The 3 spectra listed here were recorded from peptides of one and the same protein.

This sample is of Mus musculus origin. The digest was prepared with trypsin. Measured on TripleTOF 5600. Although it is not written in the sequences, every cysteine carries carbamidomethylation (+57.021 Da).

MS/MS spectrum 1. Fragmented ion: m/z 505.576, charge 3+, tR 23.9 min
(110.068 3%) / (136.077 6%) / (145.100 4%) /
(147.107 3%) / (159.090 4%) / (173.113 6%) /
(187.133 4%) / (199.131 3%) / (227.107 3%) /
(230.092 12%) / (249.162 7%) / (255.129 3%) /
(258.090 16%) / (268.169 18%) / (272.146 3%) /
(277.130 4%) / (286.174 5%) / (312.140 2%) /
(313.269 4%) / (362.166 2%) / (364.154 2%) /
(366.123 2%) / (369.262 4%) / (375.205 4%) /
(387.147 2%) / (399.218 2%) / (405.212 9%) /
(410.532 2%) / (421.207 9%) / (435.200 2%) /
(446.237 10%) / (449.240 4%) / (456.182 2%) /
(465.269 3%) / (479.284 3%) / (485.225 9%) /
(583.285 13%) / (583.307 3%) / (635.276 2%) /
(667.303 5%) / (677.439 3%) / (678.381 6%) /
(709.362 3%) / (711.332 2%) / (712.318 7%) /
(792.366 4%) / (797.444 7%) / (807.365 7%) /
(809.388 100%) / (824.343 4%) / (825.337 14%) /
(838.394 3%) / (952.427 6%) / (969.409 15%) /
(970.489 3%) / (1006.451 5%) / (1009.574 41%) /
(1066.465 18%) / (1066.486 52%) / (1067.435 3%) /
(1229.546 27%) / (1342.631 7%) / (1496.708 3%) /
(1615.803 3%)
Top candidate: ATIYPCPEHAAER (0.99)
Peak identities:
110.068,H immonium
136.077,Y immonium
145.100,a2
258.090,int PC
268.169,b3-18
286.174,b3
375.205,y3
435.200,int PEHA
446.237,y4
449.240,b4
583.285,y5
635.276,int PEHAAE
792.366,y7-17
809.388,y7
969.409,y8
1066.465,y9
1229.546,y10
1342.631,y11

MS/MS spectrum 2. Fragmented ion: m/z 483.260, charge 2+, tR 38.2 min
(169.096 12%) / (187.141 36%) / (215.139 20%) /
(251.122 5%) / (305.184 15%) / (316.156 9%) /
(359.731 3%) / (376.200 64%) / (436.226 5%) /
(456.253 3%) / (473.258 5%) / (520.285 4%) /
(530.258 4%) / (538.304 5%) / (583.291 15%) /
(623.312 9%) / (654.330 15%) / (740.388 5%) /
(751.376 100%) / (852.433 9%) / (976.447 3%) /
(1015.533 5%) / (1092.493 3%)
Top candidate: TIPAFMTGK (0.99)
Peak identities:
169.096,int PA
187.141,a2
215.139,b2
305.184,y3
376.200,y7^2
436.226,y4
583.291,y5
654.330,y6
751.376,y7

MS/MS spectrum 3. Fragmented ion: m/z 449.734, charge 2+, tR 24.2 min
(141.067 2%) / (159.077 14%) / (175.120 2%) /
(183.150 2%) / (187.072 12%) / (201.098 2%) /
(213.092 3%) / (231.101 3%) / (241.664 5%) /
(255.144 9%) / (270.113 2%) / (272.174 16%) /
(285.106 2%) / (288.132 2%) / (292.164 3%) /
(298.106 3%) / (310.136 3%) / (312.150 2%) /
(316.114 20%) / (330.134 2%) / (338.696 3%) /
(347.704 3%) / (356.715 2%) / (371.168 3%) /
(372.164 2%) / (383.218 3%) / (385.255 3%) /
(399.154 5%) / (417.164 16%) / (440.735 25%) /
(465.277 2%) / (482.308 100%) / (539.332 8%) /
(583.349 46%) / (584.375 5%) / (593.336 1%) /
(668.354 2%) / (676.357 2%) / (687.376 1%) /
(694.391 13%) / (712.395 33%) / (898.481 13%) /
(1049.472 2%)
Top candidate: DAETPLPR (0.99)
Peak identities:
159.077,a2
175.120,y1
187.072,b2
255.144,y2-17
272.174,y2
298.106,b3-18
316.114,b3
347.704,y6-18^2
383.218,y7-18^2
385.255,y3
399.154,b4-18
417.164,b4
440.735,prec-18^2
465.277,y4-17
482.308,y4
583.349,y5
694.391,y6-18
712.395,y6

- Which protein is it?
  V-type proton ATPase 116 kDa subunit a 4 (Atp6v0a4, Q920R6).

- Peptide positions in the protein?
  DAETPLPR (84-91), TIPAFMTGK (161-169), ATIYPCPEHAAER (244-256).

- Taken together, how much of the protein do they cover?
  Coverage = 30/833 residues = 4%.